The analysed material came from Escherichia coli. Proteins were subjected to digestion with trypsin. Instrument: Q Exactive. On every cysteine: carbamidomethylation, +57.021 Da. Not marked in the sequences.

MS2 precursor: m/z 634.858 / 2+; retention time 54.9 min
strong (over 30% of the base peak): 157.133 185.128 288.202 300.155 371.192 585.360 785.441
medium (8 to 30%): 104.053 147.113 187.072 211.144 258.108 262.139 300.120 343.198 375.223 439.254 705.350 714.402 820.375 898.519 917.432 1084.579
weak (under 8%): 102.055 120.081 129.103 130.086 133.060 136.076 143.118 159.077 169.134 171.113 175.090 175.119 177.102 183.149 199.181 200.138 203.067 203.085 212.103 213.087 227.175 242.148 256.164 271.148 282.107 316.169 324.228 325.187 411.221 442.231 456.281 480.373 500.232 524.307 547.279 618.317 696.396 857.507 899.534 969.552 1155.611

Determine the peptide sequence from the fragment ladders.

The 2+ precursor ion, m/z 634.858, has neutral mass 1267.701 Da.

Take water plus a proton (19.018) as the start and read the y series from the C-terminus:
y1 147.113: +128.095 = K
y2 262.139: +115.026 = D
y3 375.223: +113.084 = L/I
y5 585.360: +210.137 = possibly L/I + P
y6 714.402: +129.042 = E
y7 785.441: +71.039 = A
y8 898.519: +113.078 = L/I
y9 969.552: +71.033 = A
y10 1084.579: +115.027 = D
Spacing between the final y ion and MH+: 184.13 = possibly A + L/I

Take a proton (1.007) as the start and read the b series from the N-terminus:
b2 185.128: +184.121 = possibly A + L/I
b3 300.155: +115.027 = D
b4 371.192: +71.037 = A

From these steps alone: <gap 184.121>DALAE<gap 210.137>LDK. Read L as L or I.

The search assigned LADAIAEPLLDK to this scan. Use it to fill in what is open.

LA weighs 184.121, for the gap of 184.121.
PL weighs 210.137, for the gap of 210.137.
The whole peptide comes to 1267.702 Da, against 1267.701 measured.

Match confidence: confident, 99%
Annotated peaks: y1 147.113; y2 262.139; y3 375.223; y5 585.360; y6 714.402; y7 785.441; y8 898.519; y9 969.552; y10 1084.579; b2 185.128; b3 300.155; b4 371.192; y1-H2O 129.103; y1-NH3 130.086; y6-H2O 696.396; a2 157.133; a4 343.198; internal AD-CO 159.077; internal PL-CO 183.149; internal AD 187.072; internal LL-CO 199.181; internal PL 211.144; internal LL 227.175; internal AIA 256.164; internal ADA 258.108; internal PLL 324.228; internal IAEP 411.221; internal PLLD 439.254; imm(E) 102.055